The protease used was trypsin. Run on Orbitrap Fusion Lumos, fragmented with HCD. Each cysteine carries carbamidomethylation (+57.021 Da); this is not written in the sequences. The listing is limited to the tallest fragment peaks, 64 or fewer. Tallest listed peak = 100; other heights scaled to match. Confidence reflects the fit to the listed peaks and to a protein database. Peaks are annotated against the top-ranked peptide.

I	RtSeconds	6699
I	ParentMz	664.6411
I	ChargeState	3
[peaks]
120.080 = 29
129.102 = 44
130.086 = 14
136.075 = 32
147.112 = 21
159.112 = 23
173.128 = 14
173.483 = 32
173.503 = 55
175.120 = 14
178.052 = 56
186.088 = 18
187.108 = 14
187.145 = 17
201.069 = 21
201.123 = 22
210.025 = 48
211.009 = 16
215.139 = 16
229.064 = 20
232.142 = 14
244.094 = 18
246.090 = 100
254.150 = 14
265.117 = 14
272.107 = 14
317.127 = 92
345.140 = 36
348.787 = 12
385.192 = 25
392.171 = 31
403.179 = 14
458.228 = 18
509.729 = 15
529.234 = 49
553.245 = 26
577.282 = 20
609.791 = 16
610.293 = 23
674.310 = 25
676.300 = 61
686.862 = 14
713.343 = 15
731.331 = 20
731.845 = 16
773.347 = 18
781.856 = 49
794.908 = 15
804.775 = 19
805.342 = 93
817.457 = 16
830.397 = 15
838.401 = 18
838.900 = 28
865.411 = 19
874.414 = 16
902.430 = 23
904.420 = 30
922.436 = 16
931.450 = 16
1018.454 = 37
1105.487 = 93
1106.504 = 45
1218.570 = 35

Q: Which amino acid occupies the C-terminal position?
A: Residue: arginine (R).

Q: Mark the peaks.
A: 175.120 [y1+ +R] | 232.142 [y2+ +G] | 392.171 [y3+ +C] | 529.234 [y4+ +H] | 265.117 [y4++] | 676.300 [y5+ +F] | 805.342 [y6+ +E] | 403.179 [y6++] | 904.420 [y7+ +V] | 1018.454 [y8+ +N] | 509.729 [y8++] | 1105.487 [y9+ +S] | 553.245 [y9++] | 1218.570 [y10+ +L] | 609.791 [y10++] | 674.310 [y11++ +E] | 731.331 [y12++ +N] | 781.856 [y13++ +T] | 838.401 [y14++ +L] | 246.090 [b2+ +MN] | 317.127 [b3+ +A] | 773.347 [y13-NH3++] | 865.411 [y15-NH3++] | 922.436 [y16-NH3++] | 229.064 [b2-NH3+] | 173.128 [LS-CO internal] | 186.088 [NA internal] | 187.145 [LT-CO internal] | 201.123 [LS internal] | 215.139 [LT internal] | 244.094 [NE internal] | 345.140 [TNE internal] | 458.228 [LTNE internal] | 120.080 [immonium F] | 610.293 [y10++ M+1] | 838.900 [y14++ M+1]

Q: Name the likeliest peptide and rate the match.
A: MNALTNELSNVEFHCGR
Estimated probability: 99%
Lower-ranked matches: none close

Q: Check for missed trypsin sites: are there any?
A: None.

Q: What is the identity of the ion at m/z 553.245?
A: Peak m/z 553.245 -> y9++: the last 9 residues (SNVEFHCGR), charge 2+.

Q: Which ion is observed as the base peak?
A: m/z 246.090 is assigned as b2+, that is, the first 2 residues (MN), charge 1+.

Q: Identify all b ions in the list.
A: b2 and b3.